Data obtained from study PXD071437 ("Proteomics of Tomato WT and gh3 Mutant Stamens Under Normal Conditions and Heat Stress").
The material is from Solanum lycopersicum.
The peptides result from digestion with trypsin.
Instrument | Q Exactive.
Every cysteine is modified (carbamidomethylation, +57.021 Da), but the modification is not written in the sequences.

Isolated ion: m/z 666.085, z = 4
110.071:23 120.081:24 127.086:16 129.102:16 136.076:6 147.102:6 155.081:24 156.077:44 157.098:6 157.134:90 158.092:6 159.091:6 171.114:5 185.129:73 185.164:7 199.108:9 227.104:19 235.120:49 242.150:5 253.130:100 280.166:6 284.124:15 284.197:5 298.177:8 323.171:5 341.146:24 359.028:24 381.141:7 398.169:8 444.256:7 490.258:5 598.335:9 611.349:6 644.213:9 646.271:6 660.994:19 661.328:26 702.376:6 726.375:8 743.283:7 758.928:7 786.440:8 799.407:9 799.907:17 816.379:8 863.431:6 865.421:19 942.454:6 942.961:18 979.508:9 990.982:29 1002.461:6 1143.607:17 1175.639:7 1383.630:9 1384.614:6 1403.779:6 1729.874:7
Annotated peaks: {"y2": 253.130, "a2": 157.134, "b2": 185.129, "y2-H2O": 235.120, "y1": 156.077, "y16++": 990.982, "y16+++ isotope": 661.328, "int GP": 155.081, "int PEN": 341.146, "immonium F": 120.081, "immonium H": 110.071, "y16+++": 660.994, "int PE": 227.104, "int VG-CO": 129.102, "int GP-CO": 127.086, "int GPE": 284.124, "int PE-CO": 199.108, "y11": 1383.630, "int PPQFK": 598.335, "int GPEN": 398.169, "int VG": 157.098, "y15++": 942.454, "y5": 646.271, "immonium W": 159.091, "b3": 284.197, "int GI": 171.114, "int PPQ": 323.171}
Ranking: {"ALVGPENPPQFKPFHWGIDFMPH": "90%"}
Mods: none; Monoisotopic mass: 2660.2998 Da; Matched intensity: 71%; Cleavages seen: 8 of 22; From protein: 2-oxoglutarate-dependent dioxygenase 2 (16DOX, Q40131); Species: Solanum lycopersicum; Specificity: one end was not made by the enzyme; Order not fixed by the main ion series: A1-L2, G4-N7, P9-K12, P13-I18, D19-M21